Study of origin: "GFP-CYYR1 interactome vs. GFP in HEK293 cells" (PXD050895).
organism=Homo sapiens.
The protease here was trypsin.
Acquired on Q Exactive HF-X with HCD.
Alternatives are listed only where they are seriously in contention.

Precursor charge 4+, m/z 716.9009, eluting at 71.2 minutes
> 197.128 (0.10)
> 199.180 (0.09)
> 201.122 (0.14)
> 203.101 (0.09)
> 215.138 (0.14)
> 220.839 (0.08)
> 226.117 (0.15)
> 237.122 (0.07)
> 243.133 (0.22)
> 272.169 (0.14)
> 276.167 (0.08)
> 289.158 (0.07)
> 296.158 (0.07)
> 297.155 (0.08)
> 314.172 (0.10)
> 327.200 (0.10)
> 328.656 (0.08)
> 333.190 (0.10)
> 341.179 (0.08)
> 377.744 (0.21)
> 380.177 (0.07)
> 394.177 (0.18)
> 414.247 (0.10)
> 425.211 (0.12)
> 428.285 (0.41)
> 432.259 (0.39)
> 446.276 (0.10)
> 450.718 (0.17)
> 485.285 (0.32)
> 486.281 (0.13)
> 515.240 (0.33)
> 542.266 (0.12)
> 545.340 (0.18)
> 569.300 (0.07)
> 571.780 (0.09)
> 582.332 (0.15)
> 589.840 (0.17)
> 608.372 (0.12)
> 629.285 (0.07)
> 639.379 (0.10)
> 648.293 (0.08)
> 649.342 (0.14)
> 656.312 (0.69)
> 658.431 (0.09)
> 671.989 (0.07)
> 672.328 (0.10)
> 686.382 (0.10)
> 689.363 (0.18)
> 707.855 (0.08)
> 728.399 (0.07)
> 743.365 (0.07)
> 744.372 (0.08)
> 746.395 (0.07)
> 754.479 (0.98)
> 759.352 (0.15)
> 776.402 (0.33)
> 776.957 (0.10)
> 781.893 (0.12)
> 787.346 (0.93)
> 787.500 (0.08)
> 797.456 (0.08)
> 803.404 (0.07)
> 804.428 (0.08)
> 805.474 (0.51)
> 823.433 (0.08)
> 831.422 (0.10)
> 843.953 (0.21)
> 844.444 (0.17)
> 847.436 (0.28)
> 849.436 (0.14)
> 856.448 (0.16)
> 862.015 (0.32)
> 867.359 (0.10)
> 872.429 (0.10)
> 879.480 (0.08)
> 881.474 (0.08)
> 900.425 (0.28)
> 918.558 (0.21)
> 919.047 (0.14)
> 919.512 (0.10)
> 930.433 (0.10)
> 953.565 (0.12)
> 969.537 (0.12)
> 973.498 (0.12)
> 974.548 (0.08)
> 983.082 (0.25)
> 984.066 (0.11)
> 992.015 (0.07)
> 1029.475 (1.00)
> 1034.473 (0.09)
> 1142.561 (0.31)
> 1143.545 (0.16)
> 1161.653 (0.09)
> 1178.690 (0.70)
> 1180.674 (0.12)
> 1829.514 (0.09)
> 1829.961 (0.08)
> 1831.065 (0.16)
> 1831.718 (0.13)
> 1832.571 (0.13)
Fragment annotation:
| m/z | ion |
|---|---|
| 428.285 | y4 |
| 754.479 | y7 |
| 377.744 | y7 2+ |
| 953.565 | y9 |
| 1178.690 | y11 |
| 589.840 | y11 2+ |
| 639.379 | y12 2+ |
| 776.957 | y14 2+ |
| 805.474 | y15 2+ |
| 862.015 | y16 2+ |
| 918.558 | y17 2+ |
| 983.082 | y18 2+ |
| 542.266 | b5 |
| 656.312 | b6 |
| 328.656 | b6 2+ |
| 787.346 | b7 |
| 394.177 | b7 2+ |
| 900.425 | b8 |
| 450.718 | b8 2+ |
| 1029.475 | b9 |
| 515.240 | b9 2+ |
| 1142.561 | b10 |
| 571.780 | b10 2+ |
| 843.953 | b15 2+ |
| 992.015 | b18 2+ |
| 1161.653 | y11-NH3 |
| 974.548 | y18-NH3 2+ |
| 759.352 | a7 |
| 197.128 | int(VP) |
| 215.138 | int(LE-CO) |
| 226.117 | int(PQ) |
| 243.133 | int(LE) |
| 276.167 | int(FK) |
| 297.155 | int(PQA) |
| 327.200 | int(PTK) |
| 333.190 | int(GFK) |
| 425.211 | int(PQAQ) |
| 432.259 | int(GFKV) |
| 446.276 | int(LGFK) |
| 608.372 | int(PTKPAL) |
Candidates:
1. RNAAENMLEILGFKVPQAQPTKPALK (0.99)
Formula: C128H214N36O36S
Calculated monoisotopic mass: 2863.5742 Da
Cleavages seen: 14 of 25
Protein's organism: Homo sapiens
Neutral mass: 2863.574 Da